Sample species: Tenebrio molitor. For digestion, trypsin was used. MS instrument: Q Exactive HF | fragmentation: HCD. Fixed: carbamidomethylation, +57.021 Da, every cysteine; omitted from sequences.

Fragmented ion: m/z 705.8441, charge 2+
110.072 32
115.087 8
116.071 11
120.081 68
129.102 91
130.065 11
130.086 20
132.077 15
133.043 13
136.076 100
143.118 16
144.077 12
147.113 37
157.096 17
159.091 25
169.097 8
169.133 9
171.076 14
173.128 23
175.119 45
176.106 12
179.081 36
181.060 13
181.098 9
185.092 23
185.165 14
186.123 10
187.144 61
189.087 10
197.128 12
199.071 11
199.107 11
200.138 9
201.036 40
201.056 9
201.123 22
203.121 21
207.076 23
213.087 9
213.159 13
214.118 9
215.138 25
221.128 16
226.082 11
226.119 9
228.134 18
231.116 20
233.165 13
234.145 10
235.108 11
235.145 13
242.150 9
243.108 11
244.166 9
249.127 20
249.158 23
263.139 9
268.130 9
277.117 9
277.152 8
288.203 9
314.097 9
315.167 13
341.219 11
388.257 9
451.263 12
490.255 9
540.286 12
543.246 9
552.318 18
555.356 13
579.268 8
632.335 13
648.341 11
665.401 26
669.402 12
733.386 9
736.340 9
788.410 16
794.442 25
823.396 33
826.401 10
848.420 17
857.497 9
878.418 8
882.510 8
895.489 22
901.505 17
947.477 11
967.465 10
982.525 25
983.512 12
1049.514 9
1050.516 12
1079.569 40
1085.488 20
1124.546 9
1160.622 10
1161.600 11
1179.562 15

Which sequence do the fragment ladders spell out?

Precursor m/z 705.8441 at 2+ works out to 1409.674 Da neutral mass.

Beginning at water plus a proton (19.018), read the y ions from the C-terminus:
y1 175.119: +156.101 = R
y2 288.203: +113.084 = L/I
y3 451.263: +163.060 = Y
y4 552.318: +101.055 = T
y5 665.401: +113.083 = L/I
y6 794.442: +129.041 = E
y7 895.489: +101.047 = T
y8 982.525: +87.036 = S
y9 1079.569: +97.044 = P
Beyond the last y ion, up to the whole peptide (MH+): 331.11 = an unassigned stretch

From these steps alone: {331.11}PSTELTYLR. Each L may be isoleucine.

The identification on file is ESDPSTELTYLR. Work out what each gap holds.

331.11 Da is ESD, whose residues add up to 331.102.
Peptide mass: 1409.667 Da (calculated).

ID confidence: 0.99
Peak assignments: 175.119: y_1 +R | 288.203: y_2 +L | 451.263: y_3 +Y | 552.318: y_4 +T | 665.401: y_5 +L | 794.442: y_6 +E | 895.489: y_7 +T | 982.525: y_8 +S | 1079.569: y_9 +P | 540.286: y_9^2+ | 199.071: b_2-H2O | 314.097: b_3-H2O | 189.087: a_2 | 136.076: immonium Y